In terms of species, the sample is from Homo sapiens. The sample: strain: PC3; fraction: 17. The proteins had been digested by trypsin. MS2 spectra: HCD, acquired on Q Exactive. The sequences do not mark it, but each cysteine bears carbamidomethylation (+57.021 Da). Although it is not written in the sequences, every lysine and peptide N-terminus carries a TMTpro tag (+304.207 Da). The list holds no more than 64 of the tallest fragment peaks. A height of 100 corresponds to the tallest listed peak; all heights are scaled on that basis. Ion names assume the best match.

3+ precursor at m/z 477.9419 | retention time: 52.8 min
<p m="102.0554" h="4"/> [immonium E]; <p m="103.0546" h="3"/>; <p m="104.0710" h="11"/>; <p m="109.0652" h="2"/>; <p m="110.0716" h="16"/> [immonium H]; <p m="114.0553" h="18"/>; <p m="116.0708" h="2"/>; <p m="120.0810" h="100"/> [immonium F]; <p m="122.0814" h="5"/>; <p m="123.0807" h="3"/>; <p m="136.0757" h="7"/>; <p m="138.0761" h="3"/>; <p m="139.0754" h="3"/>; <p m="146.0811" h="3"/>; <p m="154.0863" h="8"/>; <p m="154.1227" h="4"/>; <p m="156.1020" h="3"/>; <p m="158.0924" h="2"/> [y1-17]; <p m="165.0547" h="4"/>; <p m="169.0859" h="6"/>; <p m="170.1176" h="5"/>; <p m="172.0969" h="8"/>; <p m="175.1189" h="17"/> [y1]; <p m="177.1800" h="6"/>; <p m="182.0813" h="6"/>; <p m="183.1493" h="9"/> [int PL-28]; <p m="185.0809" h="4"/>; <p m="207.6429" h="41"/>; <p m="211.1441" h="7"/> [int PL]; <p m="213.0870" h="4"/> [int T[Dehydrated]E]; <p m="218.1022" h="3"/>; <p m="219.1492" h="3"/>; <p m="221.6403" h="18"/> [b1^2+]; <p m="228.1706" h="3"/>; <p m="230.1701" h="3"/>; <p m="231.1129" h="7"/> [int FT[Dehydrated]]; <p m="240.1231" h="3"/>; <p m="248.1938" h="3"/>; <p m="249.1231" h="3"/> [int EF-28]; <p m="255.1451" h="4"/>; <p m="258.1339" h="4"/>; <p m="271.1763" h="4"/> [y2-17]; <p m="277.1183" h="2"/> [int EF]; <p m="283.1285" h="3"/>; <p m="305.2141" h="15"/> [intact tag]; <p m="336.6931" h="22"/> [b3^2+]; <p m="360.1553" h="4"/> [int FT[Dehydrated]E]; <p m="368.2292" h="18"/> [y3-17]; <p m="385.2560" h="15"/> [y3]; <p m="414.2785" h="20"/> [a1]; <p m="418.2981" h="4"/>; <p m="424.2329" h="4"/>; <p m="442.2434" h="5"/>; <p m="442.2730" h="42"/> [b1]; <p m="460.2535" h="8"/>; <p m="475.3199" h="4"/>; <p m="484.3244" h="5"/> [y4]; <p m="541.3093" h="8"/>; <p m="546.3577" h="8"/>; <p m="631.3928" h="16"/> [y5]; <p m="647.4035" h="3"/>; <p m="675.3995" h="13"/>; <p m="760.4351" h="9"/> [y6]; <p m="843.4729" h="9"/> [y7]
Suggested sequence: HFT[Dehydrated]EFVPLR
Confidence in the match: 0.90
Competing matches: -
Mods: dehydration on T3
Calculated mass: 1430.7995 Da
Mass error: +3.0 ppm
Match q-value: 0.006
Protein's organism: Homo sapiens
Order not shown by the fragments: P7-L8